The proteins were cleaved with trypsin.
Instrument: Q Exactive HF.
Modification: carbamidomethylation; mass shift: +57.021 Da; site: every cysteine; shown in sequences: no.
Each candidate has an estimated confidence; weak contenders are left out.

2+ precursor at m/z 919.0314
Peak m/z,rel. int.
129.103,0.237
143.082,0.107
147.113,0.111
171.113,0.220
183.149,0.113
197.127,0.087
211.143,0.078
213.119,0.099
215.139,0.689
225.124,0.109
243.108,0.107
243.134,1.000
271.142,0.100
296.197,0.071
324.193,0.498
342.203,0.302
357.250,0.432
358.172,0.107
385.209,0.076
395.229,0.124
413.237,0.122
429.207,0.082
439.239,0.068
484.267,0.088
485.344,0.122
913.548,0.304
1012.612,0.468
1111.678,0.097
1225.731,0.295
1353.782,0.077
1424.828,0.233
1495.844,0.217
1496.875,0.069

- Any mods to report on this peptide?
  Negative.

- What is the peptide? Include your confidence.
  ELVAAQNVVANTAAKPIK (prob. 0.99)

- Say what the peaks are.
  129.103 y1-18
143.082 int(AA)
147.113 y1
171.113 int(VA)
183.149 int(PI-28)
211.143 int(PI)
215.139 a2
225.124 b2-18
243.108 int(QN)
243.134 b2
271.142 int(AAQ)
324.193 b3-18
342.203 b3
357.250 y3
358.172 int(ANTA)
395.229 b4-18
413.237 b4
484.267 b5
485.344 y4
913.548 y9
1012.612 y10
1111.678 y11
1225.731 y12
1353.782 y13
1424.828 y14
1495.844 y15

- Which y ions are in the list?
  y1, y3, y4, y9, y10, y11, y12, y13, y14 and y15.

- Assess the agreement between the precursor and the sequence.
  Expected m/z 919.0307; deviation +0.7 ppm.